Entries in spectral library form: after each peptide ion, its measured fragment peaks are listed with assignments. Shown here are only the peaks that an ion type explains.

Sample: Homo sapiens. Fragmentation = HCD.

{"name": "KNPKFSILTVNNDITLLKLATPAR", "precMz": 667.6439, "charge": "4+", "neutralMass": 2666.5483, "mass_to_charge": [120.081, 173.128, 175.119, 187.144, 197.129, 201.123, 215.138, 226.119, 226.154, 229.092, 242.185, 243.145, 326.182, 343.208, 344.120, 444.256, 457.205, 468.291, 497.283, 506.305, 515.293, 542.349, 573.339, 598.889, 628.377, 656.407, 686.423, 713.426, 756.471, 761.933, 770.447, 815.474, 819.981, 861.992, 869.555, 870.508, 927.050, 928.558, 982.640, 1029.604, 1083.688, 1196.767], "h": [18, 41, 13, 9, 7, 20, 9, 23, 17, 12, 7, 12, 8, 40, 21, 45, 4, 7, 4, 4, 70, 13, 12, 19, 100, 15, 13, 19, 66, 13, 58, 15, 26, 8, 42, 46, 10, 12, 25, 8, 47, 8], "ann": ["immonium F", "int. SI-CO", "y1", "int. LT-CO", "int. LT-H2O", "int. SI", "int. LT", "b2-NH3", "int. PK", "int. NN", "int. LK", "b2", "y3-NH3", "y3", "int. NND", "y4", "int. NNDI", "b4", "y5-H2O", "b9-H2O++", "y5", "y10++", "int. PKFSI", "y11++", "y6", "y12++", "int. PKFSIL", "y13++", "y7", "y14-NH3++", "y14++", "b7", "y15++", "y16-NH3++", "y8", "y16++", "y17++", "b8", "y9", "b9", "y10", "y11"]}
Assignment confidence: confident, 99%